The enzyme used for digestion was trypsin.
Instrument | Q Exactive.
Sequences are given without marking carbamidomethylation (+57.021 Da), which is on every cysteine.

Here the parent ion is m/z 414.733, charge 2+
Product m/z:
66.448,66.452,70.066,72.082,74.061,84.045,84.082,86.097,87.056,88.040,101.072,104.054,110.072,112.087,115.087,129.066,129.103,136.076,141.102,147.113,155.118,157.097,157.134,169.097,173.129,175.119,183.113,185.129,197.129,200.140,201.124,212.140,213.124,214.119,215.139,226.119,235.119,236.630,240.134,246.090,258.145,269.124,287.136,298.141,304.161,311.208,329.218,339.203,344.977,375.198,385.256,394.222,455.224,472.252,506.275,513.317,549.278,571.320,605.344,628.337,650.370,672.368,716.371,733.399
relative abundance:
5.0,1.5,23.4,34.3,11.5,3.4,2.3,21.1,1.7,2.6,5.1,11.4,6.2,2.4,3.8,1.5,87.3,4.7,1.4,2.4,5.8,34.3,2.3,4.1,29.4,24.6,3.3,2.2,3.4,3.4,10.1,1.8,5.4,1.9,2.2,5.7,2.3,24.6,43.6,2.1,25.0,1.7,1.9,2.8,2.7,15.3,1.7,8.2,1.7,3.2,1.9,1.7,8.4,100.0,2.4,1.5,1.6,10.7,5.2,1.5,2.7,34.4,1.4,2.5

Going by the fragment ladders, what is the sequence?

Neutral precursor mass: 827.451 Da, from m/z 414.733 at charge 2+.

The y series goes from the C-terminus, and its starting value is water plus a proton (19.018):
y1 175.119: +156.101 = R
y2 304.161: +129.042 = E
y3 375.198: +71.037 = A
y4 472.252: +97.054 = P
y5 571.320: +99.068 = V
y6 672.368: +101.048 = T
Mass difference, last y ion to MH+: 156.09 = a gap, perhaps R, or G + V

From a start of one proton (1.007), the b ions read from the N-terminal end:
b? 157.097: +156.090 = a gap, perhaps R, or G + V
b? 258.145: +101.048 = T

Sequence with mass gaps: [156.090 Da]TVPAER.

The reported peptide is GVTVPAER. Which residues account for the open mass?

Gap 156.090 -> GV (156.090)
The whole peptide comes to 827.450 Da, against 827.451 measured.

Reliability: secure
Ion assignments: 70.066 -> imm P, 72.082 -> imm V, 74.061 -> imm T, 84.045 -> imm E-H2O, 112.087 -> imm R-NH3, 129.103 -> a2, 141.102 -> int PA-CO, 157.097 -> b2, 169.097 -> int PA, 173.129 -> int VT-CO, 175.119 -> y1, 183.113 -> int VT-H2O, 197.129 -> int VP, 201.124 -> int VT, 236.630 -> y4(2+), 240.134 -> b3-H2O, 258.145 -> b3, 287.136 -> y2-NH3, 298.141 -> int PAE, 304.161 -> y2, 339.203 -> b4-H2O, 375.198 -> y3, 455.224 -> y4-NH3, 472.252 -> y4, 571.320 -> y5, 672.368 -> y6